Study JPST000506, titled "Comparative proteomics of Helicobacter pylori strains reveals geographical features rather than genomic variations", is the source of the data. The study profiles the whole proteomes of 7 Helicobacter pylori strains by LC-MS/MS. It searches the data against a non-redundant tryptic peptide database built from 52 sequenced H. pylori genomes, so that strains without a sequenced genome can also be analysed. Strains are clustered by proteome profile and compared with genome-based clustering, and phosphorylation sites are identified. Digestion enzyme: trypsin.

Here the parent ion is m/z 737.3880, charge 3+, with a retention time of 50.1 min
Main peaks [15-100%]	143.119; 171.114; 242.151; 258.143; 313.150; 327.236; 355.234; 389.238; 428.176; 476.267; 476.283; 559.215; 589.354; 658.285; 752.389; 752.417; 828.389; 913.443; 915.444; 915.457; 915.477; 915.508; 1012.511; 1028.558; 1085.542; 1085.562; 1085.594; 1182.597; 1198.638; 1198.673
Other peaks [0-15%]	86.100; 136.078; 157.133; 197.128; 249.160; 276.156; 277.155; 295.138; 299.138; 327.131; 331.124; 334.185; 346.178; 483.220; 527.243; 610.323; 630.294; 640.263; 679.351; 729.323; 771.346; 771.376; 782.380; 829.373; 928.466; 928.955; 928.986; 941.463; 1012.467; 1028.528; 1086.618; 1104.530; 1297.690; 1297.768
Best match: AVAIPSQDMVLGLYYLSLEK (confidence 99%)
Modifications: none | Formula: C102H164N22O30S | Calculated mass: 2209.1704 Da | Precursor error: -12.8 ppm | Bond coverage: 13 of 19 | Protein match: Bifunctional DNA-directed RNA polymerase subunit beta-beta' (rpoBC, O25806) | Location: 1887-1906 | Stretches of unproven order: A1-V2, P5-M9, E19-K20
Peak labels:
  242.151 b3
  1085.594 y9
  428.176 int PSQD
  915.477 y7
  171.114 b2
  752.417 y6
  1198.673 y10
  476.267 y4
  658.285 int PSQDMV
  559.215 int PSQDM
  589.354 y5
  1012.511 b10
  913.443 b9
  1182.597 b12
  1028.558 y8
  313.150 int PSQ
  389.238 y3
  355.234 b4
  327.236 a4
  143.119 a2
  258.143 y2-H2O
  295.138 int PSQ-H2O
  299.138 int YY-CO
  276.156 y2
  136.078 imm(Y)
  327.131 int YY
  249.160 int LY-CO
  331.124 int SQD
  928.466 y16++
  277.155 int LY